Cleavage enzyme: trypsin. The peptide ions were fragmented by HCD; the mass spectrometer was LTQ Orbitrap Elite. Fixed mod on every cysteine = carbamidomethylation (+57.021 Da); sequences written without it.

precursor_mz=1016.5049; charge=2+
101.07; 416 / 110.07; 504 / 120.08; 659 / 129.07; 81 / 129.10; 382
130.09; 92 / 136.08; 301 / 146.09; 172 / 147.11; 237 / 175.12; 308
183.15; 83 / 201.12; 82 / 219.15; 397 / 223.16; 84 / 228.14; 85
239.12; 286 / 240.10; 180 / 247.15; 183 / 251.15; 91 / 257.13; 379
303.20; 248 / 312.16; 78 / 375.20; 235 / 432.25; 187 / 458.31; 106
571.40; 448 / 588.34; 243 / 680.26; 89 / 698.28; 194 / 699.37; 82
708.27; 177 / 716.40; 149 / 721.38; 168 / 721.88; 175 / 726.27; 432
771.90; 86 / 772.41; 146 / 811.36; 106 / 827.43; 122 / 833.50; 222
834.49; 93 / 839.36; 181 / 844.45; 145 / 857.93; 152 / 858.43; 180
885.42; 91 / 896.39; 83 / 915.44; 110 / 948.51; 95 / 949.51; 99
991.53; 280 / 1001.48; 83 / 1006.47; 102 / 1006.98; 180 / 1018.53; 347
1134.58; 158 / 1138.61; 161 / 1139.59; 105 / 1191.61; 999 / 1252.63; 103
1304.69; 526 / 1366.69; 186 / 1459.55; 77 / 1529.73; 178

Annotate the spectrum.
* 147.11 = y1+ +K
* 303.20 = y3+ +GV
* 432.25 = y4+ +E
* 588.34 = y6+ +GV
* 716.40 = y7+ +Q
* 844.45 = y8+ +Q
* 991.53 = y9+ +F
* 1138.61 = y10+ +F
* 1366.69 = y12+ +NN
* 1529.73 = y13+ +Y
* 247.15 = b2+ +FV
* 375.20 = b3+ +Q
* 129.10 = y1-H2O+
* 130.09 = y1-NH3+
* 699.37 = y7-NH3+
* 827.43 = y8-NH3+
* 219.15 = a2+
* 101.07 = immonium Q
* 120.08 = immonium F
* 136.08 = immonium Y

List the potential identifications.
FVQQYNNFFQQGVEGVK
Assignment confidence: 0.99

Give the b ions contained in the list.
b2 and b3.